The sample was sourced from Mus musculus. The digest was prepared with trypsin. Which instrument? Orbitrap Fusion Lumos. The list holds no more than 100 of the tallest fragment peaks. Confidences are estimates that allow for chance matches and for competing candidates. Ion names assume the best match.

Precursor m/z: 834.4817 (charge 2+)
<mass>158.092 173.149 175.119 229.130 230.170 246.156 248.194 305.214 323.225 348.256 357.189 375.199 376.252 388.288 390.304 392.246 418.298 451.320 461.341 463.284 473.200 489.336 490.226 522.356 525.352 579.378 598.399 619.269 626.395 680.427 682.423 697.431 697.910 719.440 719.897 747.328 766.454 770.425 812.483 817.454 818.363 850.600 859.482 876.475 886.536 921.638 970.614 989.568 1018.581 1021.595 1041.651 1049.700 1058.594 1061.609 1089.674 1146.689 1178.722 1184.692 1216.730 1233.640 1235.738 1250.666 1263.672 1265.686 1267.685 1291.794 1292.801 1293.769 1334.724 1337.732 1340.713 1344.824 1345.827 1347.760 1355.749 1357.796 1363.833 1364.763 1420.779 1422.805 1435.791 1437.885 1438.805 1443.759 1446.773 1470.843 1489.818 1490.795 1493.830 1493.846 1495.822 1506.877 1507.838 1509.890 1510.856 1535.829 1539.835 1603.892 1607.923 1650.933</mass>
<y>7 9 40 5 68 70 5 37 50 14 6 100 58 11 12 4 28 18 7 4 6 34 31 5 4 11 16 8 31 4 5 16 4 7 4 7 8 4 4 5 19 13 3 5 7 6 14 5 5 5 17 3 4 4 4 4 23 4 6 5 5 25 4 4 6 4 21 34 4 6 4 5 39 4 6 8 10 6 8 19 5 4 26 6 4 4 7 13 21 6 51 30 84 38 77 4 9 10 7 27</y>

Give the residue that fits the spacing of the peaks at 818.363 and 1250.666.
The match is lysine (K) with a TMTpro tag: gap 432.303, residue mass 432.302.

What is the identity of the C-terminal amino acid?
Arginine (R)

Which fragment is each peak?
mz,ion
375.199,y3
246.156,y2
175.119,y1
305.214,whole tag
1293.769,b6
490.226,y4
418.298,b1
1250.666,y8
1422.805,b7
818.363,y7
850.600,b2
390.304,a1
619.269,y5
158.092,y1-NH3
747.328,y6
1493.846,b8
357.189,y3-H2O
473.200,y4-NH3
921.638,b3
1233.640,y8-NH3
229.130,y2-NH3
525.352,b4++
1049.700,b4

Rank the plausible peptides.
[TMTpro]-IK[TMTpro]AQEDEAR
Match probability: 99%
Other possibilities: none

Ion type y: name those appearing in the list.
y1, y2, y3, y4, y5, y6, y7 and y8.

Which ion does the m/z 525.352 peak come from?
The ion b4++ gives the peak at m/z 525.352; it corresponds to the first 4 residues (IKAQ), charge 2+.

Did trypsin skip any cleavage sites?
The sequence shows 1: after K2.

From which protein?
Na(+)/H(+) exchange regulatory cofactor NHE-RF2 (Nherf2, Q9JHL1), residues 216 to 224.